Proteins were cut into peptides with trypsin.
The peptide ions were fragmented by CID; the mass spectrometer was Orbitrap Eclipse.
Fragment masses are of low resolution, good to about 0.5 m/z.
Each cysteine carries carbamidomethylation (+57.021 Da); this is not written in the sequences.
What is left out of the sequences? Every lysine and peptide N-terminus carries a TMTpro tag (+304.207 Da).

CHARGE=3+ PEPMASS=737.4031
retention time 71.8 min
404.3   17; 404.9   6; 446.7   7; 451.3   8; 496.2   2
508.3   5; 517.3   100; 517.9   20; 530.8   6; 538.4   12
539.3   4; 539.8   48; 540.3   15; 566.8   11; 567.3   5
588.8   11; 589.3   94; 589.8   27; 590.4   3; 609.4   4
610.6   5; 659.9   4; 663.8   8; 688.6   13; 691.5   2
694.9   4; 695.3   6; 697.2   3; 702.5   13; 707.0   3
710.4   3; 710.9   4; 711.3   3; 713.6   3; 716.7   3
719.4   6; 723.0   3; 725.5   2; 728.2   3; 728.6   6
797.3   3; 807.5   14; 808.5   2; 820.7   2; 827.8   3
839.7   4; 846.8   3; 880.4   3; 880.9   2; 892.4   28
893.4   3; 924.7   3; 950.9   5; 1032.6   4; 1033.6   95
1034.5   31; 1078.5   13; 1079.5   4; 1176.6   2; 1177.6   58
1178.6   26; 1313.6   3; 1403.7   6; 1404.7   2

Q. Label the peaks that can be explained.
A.
451.3  y1 +K
538.4  y2 +S
609.4  y3 +A
710.4  y4 +T
807.5  y5 +P
404.3  y5++
1033.6  y7 +PE
517.3  y7++
566.8  y8++ +V
659.9  y9++ +W
695.3  y10++ +A
892.4  b7
1078.5  b8 +W
539.8  b8++
1177.6  b9 +V
589.3  b9++
1403.7  b11 +PE
702.5  b11++
880.4  b15++
508.3  a3
539.3  y2 13C
808.5  y5 13C
893.4  b7 13C
1034.5  y7 13C
1079.5  b8 13C
1178.6  b9 13C
1404.7  b11 13C

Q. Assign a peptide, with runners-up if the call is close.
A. SGSIDGAWVPEPTASK, confident, 99%